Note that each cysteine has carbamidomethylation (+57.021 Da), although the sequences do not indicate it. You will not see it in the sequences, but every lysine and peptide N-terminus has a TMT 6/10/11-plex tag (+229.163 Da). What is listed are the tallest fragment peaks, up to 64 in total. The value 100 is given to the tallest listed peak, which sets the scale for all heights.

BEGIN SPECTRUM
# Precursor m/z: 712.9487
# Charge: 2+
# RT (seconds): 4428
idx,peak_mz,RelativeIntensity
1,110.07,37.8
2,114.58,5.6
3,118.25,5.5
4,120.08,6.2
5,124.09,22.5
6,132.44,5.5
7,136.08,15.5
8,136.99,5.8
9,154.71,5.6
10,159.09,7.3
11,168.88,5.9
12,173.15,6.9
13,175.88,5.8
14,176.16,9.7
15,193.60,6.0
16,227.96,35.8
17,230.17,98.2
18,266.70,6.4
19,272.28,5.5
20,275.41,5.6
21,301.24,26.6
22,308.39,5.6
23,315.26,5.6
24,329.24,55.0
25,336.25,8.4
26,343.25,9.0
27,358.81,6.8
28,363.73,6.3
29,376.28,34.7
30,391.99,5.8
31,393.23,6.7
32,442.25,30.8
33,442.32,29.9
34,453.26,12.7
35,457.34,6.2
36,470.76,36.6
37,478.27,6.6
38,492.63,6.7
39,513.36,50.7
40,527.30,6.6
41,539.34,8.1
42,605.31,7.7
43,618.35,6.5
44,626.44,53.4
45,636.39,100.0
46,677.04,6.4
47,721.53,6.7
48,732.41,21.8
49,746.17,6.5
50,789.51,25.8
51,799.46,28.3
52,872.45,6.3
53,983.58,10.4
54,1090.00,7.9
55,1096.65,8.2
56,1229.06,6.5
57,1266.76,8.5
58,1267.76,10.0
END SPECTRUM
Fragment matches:
y(1) +K: 376.28
y(2) +Y: 539.34
y(3) +P: 636.39
y(4) +Y: 799.46
y(6) +AL: 983.58
y(7) +I: 1096.65
b(1) +V: 329.24
b(2) +I: 442.32
b(3) +A: 513.36
b(4) +L: 626.44
b(5) +Y: 789.51
a(1): 301.24
immonium Y: 136.08
intact tag: 230.17
Call: VIALYPYK (firm)
Formula: C65[13C]8H115N11[15N]2O15 | Calculated mass: 1423.8845 Da | Bonds covered: 7 of 7 | Precursor neutral mass: 1423.883 Da | Stretches of unproven order: none

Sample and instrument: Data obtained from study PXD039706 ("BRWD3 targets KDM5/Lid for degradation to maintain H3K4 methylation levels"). The sample derives from Drosophila melanogaster. Conditions of this sample: material: embryos; time: 18-24 h after egg laying; extract: anti-HA immunoprecipitation; mixed conditions: BRWD3-HA IP and Oregon-R control IP, 3 replicates each. Proteins were cut into peptides with trypsin. Precursors were fragmented using HCD; instrument: Orbitrap Fusion.